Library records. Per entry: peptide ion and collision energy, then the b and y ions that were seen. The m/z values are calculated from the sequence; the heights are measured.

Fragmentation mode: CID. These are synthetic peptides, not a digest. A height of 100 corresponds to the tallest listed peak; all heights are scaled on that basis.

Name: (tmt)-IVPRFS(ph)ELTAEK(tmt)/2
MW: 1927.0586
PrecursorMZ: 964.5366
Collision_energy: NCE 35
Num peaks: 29
343.254 17 b1
376.276 100 y1
442.323 21 b2
460.269 4 y6 2+
505.318 18 y2
539.375 2 b3
543.768 6 y7 2+
576.355 25 y3
617.302 5 y8 2+
626.339 3 b8 2+
677.403 29 y4
695.477 40 b4
712.381 6 b10 2+
743.879 17 y10 2+
776.902 91 b11 2+
790.487 35 y5
793.413 21 y11 2+
842.545 41 b5
919.530 53 y6
1086.528 14 y7
1138.586 12 b7
1233.597 4 y8
1251.670 14 b8
1352.718 4 b9
1389.698 12 y9
1423.755 4 b10
1486.750 20 y10
1552.797 33 b11
1585.819 6 y11

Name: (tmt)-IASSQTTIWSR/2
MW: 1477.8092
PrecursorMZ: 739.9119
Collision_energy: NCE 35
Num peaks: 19
262.151 3 y2
343.254 36 b1
414.291 31 b2
448.230 15 y3
501.323 15 b3
561.314 8 y4
588.355 7 b4
662.362 10 y5
716.414 14 b5
763.410 9 y6
817.462 11 b6
891.468 9 y7
918.509 25 b7
978.500 20 y8
1031.593 32 b8
1065.532 40 y9
1136.569 100 y10
1217.673 10 b9
1304.705 10 b10

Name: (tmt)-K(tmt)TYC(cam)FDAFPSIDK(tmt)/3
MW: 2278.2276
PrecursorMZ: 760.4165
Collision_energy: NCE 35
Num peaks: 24
376.276 19 y1
394.739 9 y5 2+
426.273 2 b3 2+
468.274 3 y6 2+
491.303 10 y2
506.289 5 b4 2+
579.823 4 b5 2+
587.428 1 b1
604.387 6 y3
637.336 100 b6 2+
672.855 56 b7 2+
691.419 12 y4
746.389 83 b8 2+
788.472 75 y5
794.915 3 b9 2+
838.431 2 b10 2+
894.973 2 b11 2+
935.540 8 y6
952.487 13 b12 2+
1006.577 13 y7
1121.604 2 y8
1273.665 2 b6
1344.702 4 b7
1491.771 7 b8

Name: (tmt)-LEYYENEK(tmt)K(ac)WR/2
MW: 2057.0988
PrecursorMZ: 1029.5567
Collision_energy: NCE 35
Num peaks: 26
343.254 35 b1
361.198 8 y2
472.297 100 b2
531.304 21 y3
566.327 18 y6 2+
630.849 4 y7 2+
635.360 58 b3
764.408 13 b8 2+
793.912 82 y9 2+
798.424 42 b4
849.461 50 b9 2+
858.433 31 y10 2+
888.562 92 y4
927.466 68 b5
942.501 16 b10 2+
1017.604 10 y5
1041.509 11 b6
1131.647 57 y6
1170.552 43 b7
1260.690 27 y7
1423.753 24 y8
1527.810 19 b8
1586.816 20 y9
1697.915 6 b9
1715.859 9 y10
1883.994 14 b10

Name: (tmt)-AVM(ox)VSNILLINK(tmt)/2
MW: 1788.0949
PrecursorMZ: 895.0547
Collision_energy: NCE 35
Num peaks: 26
301.207 23 b1
376.276 55 y1
400.276 27 b2
471.831 9 y6 2+
490.319 100 y2
528.853 9 y7 2+
547.311 18 b3
572.369 14 y8 2+
603.403 70 y3
646.380 27 b4
695.420 7 y10 2+
716.487 57 y4
733.412 16 b5
829.571 77 y5
847.455 27 b6
942.655 20 y6
960.539 43 b7
1056.698 18 y7
1073.623 41 b8
1143.730 43 y8
1186.707 48 b9
1242.798 23 y9
1299.791 52 b10
1389.834 14 y10
1413.834 25 b11
1488.902 9 y11

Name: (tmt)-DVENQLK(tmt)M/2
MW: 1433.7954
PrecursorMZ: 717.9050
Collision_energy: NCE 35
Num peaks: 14
345.197 49 b1
444.266 22 b2
507.316 42 y2
545.810 10 y7 2+
573.308 45 b3
620.400 30 y3
643.379 100 b7 2+
687.351 27 b4
748.459 13 y4
815.410 38 b5
862.502 45 y5
928.494 32 b6
991.544 29 y6
1090.613 31 y7